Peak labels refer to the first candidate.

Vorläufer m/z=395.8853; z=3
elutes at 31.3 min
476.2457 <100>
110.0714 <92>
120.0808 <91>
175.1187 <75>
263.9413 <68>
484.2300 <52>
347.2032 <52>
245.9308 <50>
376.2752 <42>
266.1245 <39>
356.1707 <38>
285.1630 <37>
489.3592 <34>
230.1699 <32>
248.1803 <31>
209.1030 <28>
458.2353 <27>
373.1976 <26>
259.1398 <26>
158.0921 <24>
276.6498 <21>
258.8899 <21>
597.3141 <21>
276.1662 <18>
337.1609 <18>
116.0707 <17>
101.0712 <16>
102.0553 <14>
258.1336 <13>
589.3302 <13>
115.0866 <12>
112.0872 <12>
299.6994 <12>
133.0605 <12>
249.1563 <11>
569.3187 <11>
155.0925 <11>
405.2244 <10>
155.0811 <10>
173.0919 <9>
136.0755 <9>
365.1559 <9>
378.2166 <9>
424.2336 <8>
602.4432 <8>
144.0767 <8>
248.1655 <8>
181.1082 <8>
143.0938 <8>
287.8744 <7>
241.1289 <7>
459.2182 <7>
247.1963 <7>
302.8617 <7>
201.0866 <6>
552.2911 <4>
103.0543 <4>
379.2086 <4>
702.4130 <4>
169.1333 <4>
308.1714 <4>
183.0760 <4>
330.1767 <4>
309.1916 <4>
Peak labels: 175.1187 -> y_1 +R, 276.1662 -> y_2 +T, 347.2032 -> y_3 +A, 476.2457 -> y_4 +E, 589.3302 -> y_5 +I, 702.4130 -> y_6 +L, 356.1707 -> b_3 +FAH, 484.2300 -> b_4 +Q, 597.3141 -> b_5 +L, 158.0921 -> y_1-NH3, 259.1398 -> y_2-NH3, 330.1767 -> y_3-NH3, 458.2353 -> y_4-H2O, 459.2182 -> y_4-NH3, 569.3187 -> a_5, 155.0811 -> internal-AT-H2O, 173.0919 -> internal-AT, 181.1082 -> internal-AH-CO, 183.0760 -> internal-EA-H2O, 201.0866 -> internal-EA, 209.1030 -> internal-AH, 266.1245 -> internal-HQ, 337.1609 -> internal-AHQ, 379.2086 -> internal-HQL, 101.0712 -> immonium Q, 102.0553 -> immonium E, 110.0714 -> immonium H, 112.0872 -> immonium R-NH3, 120.0808 -> immonium F
Hits:
* FAHQLIEATR: 0.99
Formula: C53H84N16O15 | Calculated mass: 1184.6302 Da | Explained intensity: 59% | Cleavages seen: 7 of 9 | Protein match: Esterase, putative (PF3D7_1252600, Q8I4R0) | Order not shown by the fragments: F1-H3

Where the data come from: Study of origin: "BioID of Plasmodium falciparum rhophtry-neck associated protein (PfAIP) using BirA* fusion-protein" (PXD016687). The sample material stems from Plasmodium falciparum. The sample: material: schizont-infected erythrocytes; genotype: PfAIP-2xFKBP-GFP with mCherry-FRB-BirA* ligase; extract: streptavidin enrichment of biotinylated proteins; method: TMT labelling, nanoLC-MS/MS Q Exactive Plus, positive DDA; mixed samples: rapalog-treated and untreated. Cleaved with trypsin.